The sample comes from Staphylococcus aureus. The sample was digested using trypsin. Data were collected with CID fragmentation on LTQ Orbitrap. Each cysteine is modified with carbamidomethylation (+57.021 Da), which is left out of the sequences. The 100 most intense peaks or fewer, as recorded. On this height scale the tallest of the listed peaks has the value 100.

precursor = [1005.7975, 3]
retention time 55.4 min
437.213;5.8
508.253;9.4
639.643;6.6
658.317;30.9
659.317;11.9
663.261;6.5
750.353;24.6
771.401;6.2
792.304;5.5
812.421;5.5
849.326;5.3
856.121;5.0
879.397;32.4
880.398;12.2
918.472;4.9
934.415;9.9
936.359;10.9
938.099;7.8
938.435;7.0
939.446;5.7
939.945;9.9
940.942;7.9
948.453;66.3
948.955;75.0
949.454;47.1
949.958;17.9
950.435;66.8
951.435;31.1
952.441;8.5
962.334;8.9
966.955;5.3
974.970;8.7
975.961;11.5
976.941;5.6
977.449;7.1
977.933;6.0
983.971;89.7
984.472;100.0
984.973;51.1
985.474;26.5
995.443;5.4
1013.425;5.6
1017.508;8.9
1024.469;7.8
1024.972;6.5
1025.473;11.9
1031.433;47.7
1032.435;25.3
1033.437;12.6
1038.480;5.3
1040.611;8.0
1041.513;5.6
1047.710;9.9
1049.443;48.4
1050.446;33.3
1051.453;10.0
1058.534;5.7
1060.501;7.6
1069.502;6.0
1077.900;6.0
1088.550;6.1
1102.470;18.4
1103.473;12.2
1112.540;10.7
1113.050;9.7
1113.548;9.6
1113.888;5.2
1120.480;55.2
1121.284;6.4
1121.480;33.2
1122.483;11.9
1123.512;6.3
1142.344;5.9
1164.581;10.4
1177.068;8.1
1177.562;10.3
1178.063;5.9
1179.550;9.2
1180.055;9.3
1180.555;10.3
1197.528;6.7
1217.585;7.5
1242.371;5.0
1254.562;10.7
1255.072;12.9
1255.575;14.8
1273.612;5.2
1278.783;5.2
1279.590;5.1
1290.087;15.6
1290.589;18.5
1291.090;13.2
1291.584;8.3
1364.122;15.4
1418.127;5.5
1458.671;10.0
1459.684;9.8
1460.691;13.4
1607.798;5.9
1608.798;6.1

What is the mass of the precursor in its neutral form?
3014.371 Da, obtained as 3 × (m/z − 1.00728).

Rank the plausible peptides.
DAPESYEGSIAPQIMFDTIAENQAFDR
Probability: 99%

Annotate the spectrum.
437.213 (y3), 508.253 (y4), 663.261 (b6), 750.353 (y6), 792.304 (b7), 849.326 (b8), 879.397 (y7), 880.398 (y7 13C), 936.359 (b9), 939.945 (y16-NH3(2+)), 948.453 (y16(2+)), 948.955 (y16(2+) 13C), 949.454 (y16(2+) 13C2), 949.958 (y16(2+) 13C3), 950.435 (y8), 951.435 (y8 13C), 952.441 (y8 13C2), 974.970 (y17-H2O(2+)), 983.971 (y17(2+)), 984.472 (y17(2+) 13C), 984.973 (y17(2+) 13C2), 985.474 (y17(2+) 13C3), 1031.433 (b10-H2O), 1032.435 (b10-H2O 13C), 1033.437 (b10-H2O 13C2), 1049.443 (b10), 1050.446 (b10 13C), 1051.453 (b10 13C2), 1102.470 (b11-H2O), 1103.473 (b11-H2O 13C), 1112.540 (y20(2+)), 1113.050 (y20(2+) 13C), 1113.548 (y20(2+) 13C2), 1120.480 (b11), 1121.480 (b11 13C), 1122.483 (b11 13C2), 1177.068 (y21(2+)), 1177.562 (y21(2+) 13C), 1178.063 (y21(2+) 13C2), 1279.590 (y11), 1458.671 (b14), 1459.684 (b14 13C), 1460.691 (b14 13C2)

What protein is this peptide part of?
Glycerophosphoryl diester phosphodiesterase (TMSFP482_10060, A0A5S9ETQ2), residues 162 to 188; it is shared, with other genes numbering 14.

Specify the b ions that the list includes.
b6, b7, b8, b9, b10, b11 and b14.

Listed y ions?
y3, y4, y6, y7, y8, y11, y16, y17, y20 and y21.